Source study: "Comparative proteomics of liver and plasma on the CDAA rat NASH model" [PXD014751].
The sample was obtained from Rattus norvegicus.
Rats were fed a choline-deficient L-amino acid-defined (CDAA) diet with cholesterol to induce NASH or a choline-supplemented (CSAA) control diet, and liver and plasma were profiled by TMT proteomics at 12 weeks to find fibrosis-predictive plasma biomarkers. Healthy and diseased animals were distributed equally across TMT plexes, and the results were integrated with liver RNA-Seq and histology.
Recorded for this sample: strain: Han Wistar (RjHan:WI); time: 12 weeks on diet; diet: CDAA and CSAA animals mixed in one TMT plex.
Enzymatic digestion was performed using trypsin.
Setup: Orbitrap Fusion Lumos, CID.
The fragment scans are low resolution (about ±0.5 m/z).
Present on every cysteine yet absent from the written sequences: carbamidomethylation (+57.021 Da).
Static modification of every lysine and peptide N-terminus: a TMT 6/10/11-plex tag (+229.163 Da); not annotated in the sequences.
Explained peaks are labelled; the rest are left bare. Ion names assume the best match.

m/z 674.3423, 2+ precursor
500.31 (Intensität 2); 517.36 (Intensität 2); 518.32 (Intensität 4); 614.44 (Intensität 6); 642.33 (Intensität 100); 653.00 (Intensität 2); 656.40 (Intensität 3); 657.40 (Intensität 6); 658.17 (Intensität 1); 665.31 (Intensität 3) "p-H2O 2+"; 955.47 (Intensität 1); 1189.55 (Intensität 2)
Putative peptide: YGGSM[Oxidation]CAK, low
Precursor neutral mass: 1346.670 Da